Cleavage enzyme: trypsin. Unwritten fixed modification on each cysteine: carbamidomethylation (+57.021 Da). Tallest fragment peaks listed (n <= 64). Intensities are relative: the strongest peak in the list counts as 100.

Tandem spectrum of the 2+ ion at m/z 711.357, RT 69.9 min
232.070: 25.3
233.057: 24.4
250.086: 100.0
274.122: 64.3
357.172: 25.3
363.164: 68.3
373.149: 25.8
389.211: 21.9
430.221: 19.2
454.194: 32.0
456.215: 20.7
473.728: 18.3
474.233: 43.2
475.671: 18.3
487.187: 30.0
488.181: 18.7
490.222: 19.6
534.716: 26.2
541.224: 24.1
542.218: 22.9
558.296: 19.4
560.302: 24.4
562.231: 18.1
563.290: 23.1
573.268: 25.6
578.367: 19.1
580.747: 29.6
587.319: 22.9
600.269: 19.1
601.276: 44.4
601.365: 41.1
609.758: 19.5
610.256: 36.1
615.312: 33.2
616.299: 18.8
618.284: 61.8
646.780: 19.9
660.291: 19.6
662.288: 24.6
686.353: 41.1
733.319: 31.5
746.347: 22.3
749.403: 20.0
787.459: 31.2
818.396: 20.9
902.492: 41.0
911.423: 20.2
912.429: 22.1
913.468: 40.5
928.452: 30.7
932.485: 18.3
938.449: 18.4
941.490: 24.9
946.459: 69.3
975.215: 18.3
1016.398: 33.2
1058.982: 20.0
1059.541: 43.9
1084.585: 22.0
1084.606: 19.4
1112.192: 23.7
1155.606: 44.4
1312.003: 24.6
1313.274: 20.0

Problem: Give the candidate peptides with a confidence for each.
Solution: IQFNDLQSLLCA
Match probability: 0.99
Alternatives: nothing close

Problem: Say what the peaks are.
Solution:
250.086 y2
357.172 DLQ internal
363.164 y3
389.211 b3
474.233 SLLC internal
563.290 y5
600.269 b5-18
618.284 b5
928.452 b8-18
946.459 b8
1059.541 b9
1155.606 b10-17

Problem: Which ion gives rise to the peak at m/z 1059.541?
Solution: The ion at m/z 1059.541 is b9, corresponding to the first 9 residues (IQFNDLQSL), charge 1+.

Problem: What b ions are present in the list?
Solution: b3, b5, b8 and b9.

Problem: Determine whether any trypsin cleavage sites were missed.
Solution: Count: 0.

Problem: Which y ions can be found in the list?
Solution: y2, y3 and y5.